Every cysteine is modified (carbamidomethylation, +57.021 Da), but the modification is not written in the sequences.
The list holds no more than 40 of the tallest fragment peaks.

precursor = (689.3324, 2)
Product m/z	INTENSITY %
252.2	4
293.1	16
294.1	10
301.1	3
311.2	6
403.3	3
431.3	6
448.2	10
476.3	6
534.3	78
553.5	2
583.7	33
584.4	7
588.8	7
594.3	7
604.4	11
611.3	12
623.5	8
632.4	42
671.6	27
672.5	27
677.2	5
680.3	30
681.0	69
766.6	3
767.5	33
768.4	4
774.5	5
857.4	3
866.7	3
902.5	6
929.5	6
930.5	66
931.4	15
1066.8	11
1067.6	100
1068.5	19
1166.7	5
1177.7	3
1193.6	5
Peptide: NPVHYYQYQR[+10.0083]
Match probability: 0.99
Bonds covered: 8 of 9
Marked peaks: b3 = 311.2, b4-NH3 = 431.3, b4 = 448.2, y3 = 476.3, y7(2+) = 534.3, y8(2+) = 583.7, b5-NH3 = 594.3, y4 = 604.4, b5 = 611.3, y9(2+) = 632.4, precursor-H2O(2+) = 680.3, y5 = 767.5, y5 M+1 = 768.4, b6 = 774.5, b7 = 902.5, y6 = 930.5, y6 M+1 = 931.4, y7 = 1067.6, y7 M+1 = 1068.5, y8 = 1166.7, b9 = 1193.6

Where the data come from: Sample source (organism): Staphylococcus aureus subsp. aureus str. Newman. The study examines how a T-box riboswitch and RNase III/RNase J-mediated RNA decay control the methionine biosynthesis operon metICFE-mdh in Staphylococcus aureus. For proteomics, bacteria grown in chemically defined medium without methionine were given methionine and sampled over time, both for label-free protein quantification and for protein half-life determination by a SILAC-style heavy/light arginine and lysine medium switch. Peptides were generated by digestion with trypsin. Fragment m/z values are accurate only to about 0.5.